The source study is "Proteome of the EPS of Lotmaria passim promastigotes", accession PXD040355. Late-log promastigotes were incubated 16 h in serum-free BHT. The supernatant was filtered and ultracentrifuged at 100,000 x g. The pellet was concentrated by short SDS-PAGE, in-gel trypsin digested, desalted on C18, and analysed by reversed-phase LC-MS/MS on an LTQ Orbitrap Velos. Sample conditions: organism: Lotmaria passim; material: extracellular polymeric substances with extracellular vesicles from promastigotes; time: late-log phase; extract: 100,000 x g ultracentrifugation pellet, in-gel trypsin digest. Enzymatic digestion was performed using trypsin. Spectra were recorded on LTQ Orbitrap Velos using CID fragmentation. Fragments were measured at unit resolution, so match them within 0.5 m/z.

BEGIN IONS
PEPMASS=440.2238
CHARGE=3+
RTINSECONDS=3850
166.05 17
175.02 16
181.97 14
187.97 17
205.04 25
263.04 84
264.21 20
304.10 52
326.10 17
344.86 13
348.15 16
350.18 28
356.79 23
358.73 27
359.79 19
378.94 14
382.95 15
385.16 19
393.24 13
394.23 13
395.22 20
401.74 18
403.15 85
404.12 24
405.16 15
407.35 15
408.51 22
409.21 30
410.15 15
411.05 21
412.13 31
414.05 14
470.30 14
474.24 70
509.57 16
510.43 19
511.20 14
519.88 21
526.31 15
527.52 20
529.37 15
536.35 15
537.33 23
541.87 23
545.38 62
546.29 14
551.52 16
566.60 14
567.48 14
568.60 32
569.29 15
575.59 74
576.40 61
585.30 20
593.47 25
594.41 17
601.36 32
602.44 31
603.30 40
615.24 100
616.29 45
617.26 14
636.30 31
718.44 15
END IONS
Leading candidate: LKDLMDEAVER
Chance of being right: 0.90
Calculated mass: 1317.6599 Da
Error: -7.8 ppm
Share of listed intensity explained: 22%
Bond coverage: 7 of 10
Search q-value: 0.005
Observed mass: 1317.650 Da
Residues whose order the peaks leave open: L1-L4
Fragment ions:
y1 175.02
y2 304.10
b6++ 358.73
y3-H2O 385.16
y3 403.15
y3 iso1 404.12
b4 470.30
y4 474.24
b5 601.36
y5 or y10++ 603.30